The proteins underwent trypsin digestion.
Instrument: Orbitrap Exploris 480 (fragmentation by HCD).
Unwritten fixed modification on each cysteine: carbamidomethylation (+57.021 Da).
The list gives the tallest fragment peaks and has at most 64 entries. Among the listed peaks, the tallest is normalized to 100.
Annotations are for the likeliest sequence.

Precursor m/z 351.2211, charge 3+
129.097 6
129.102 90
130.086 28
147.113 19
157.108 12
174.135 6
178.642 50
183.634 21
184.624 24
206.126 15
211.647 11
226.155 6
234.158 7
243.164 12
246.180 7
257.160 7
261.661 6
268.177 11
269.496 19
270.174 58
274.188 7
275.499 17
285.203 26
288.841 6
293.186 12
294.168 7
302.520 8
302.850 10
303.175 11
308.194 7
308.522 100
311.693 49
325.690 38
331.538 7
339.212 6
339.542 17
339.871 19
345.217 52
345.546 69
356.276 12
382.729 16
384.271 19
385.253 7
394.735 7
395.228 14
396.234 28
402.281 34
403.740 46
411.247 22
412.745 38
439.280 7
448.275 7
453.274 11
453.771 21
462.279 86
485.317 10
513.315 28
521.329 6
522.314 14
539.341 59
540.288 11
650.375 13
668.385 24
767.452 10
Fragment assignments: 129.102 = y1-H2O+; 345.546 = precursor-NH3+++; 539.341 = y4+; 270.174 = y4++; 345.217 = precursor-H2O+++; 403.740 = b6++; 325.690 = b5++; 402.281 = y3+; 130.086 = y1-NH3+; 513.315 = b4+; 285.203 = b2+; 668.385 = y5+; 183.634 = b3-H2O++; 147.113 = y1+; 384.271 = b3+; 522.314 = y4-NH3+; 395.228 = b6-NH3++; 650.375 = b5+; 356.276 = a3+; 453.274 = b7++; 268.177 = b2-NH3+; 485.317 = a4+; 767.452 = y6+; 385.253 = y3-NH3+; 448.275 = y7++; 394.735 = b6-H2O++; 294.168 = HR internal; 246.180 = y2+; 257.160 = b4++; 261.661 = y4-NH3++; 521.329 = y4-H2O+
Best hit: RKVEHRVK [0.99]
Molecular formula: C45H82N18O11 | Calculated mass: 1050.6410 Da | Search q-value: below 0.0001